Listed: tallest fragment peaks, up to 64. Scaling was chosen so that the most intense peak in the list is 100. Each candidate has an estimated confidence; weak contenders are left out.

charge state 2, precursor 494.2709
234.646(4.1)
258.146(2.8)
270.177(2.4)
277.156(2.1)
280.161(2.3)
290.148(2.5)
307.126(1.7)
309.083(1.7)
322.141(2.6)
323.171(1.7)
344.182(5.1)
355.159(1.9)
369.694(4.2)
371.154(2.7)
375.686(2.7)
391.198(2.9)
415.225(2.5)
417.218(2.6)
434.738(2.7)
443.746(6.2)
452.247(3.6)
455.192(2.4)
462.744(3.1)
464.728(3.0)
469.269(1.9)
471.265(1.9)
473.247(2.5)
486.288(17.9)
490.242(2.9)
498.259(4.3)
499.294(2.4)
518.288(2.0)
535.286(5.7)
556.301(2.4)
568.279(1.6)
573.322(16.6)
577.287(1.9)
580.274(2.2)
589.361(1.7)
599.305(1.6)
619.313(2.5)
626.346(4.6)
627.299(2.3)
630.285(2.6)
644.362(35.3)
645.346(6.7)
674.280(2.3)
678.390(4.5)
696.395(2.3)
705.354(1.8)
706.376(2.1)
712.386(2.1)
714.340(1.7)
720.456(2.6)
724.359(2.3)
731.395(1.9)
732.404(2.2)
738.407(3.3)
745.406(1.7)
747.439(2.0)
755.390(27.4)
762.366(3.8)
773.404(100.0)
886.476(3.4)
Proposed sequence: TIEASPIEK (99%)
Mods: none
Error: -1.2 ppm
Explained intensity: 66%
Backbone bonds with an ion: 7 of 8
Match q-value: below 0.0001
Protein match: DNA-directed RNA polymerase subunit beta' (rpoC, A5FIJ4)
Location: 886-894
Observed mass: 986.527 Da
Order not fixed by the main ion series: E8-K9
What each peak is: 486.288 = y(4)+ | 573.322 = y(5)+ | 644.362 = y(6)+ | 773.404 = y(7)+ | 886.476 = y(8)+ | 443.746 = y(8)++ | 344.182 = b(3)+ | 415.225 = b(4)+ | 599.305 = b(6)+ | 712.386 = b(7)+ | 258.146 = y(2)-H2O+ | 469.269 = y(4)-NH3+ | 234.646 = y(4)-H2O++ | 556.301 = y(5)-NH3+ | 626.346 = y(6)-H2O+ | 755.390 = y(7)-H2O+ | 434.738 = y(8)-H2O++

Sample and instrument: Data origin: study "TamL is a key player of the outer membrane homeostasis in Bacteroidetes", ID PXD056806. Source species: Flavobacterium johnsoniae. Sample details: medium: CYE medium. The digesting enzyme was trypsin. Instrument: timsTOF Pro.